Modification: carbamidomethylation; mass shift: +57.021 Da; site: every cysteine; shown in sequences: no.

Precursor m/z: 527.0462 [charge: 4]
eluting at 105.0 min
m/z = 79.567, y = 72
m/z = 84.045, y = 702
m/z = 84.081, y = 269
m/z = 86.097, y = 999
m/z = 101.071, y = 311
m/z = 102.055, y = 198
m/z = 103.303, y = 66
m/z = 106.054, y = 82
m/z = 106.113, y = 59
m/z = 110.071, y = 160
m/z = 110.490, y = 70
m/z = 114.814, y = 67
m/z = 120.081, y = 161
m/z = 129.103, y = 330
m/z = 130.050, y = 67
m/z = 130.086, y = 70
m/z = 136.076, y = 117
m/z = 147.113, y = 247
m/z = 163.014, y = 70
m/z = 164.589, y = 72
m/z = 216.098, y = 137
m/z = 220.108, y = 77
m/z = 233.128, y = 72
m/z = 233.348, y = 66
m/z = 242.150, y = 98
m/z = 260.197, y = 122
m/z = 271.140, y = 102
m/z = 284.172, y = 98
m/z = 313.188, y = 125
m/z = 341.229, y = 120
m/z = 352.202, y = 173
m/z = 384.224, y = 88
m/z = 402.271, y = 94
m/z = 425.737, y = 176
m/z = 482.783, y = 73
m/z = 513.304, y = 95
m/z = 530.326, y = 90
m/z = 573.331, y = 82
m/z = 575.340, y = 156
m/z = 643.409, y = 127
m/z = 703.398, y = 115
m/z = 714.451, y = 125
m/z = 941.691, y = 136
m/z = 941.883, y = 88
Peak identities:
147.113,y1 +K
260.197,y2 +I
402.271,y4 +AA
530.326,y5 +Q
643.409,y6 +I
714.451,y7 +A
341.229,b3 +AIR
575.340,b5 +PH
703.398,b6 +Q
352.202,b6 2+
425.737,b7 2+ +F
129.103,y1-H2O
130.086,y1-NH3
513.304,y5-NH3
242.150,internal-IQ
271.140,internal-QAA
313.188,internal-AIQ
384.224,internal-AIQA
84.045,immonium E-H2O
84.081,immonium K-NH3
86.097,immonium L/I
101.071,immonium Q
102.055,immonium E
110.071,immonium H
120.081,immonium F
Proposed sequence: AIRPHQFLGNQEAIQAAIK
Confidence: 99%
Next best: none close
Chemical formula: C94H153N29O26
Calculated mass: 2104.1542 Da
Mass error: +0.7 ppm
Explained intensity: 77%
Bonds covered: 10 of 18
Protein: Phosphoglycerate mutase (Bpgm, Q7TP58)
Position in protein: 332-350
Neutral mass: 2104.156 Da

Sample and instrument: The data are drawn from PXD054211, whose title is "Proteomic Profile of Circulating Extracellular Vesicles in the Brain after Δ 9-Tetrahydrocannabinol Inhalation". Origin (species): Rattus norvegicus. The peptides come from proteins digested with trypsin. The instrument was Q Exactive HF-X.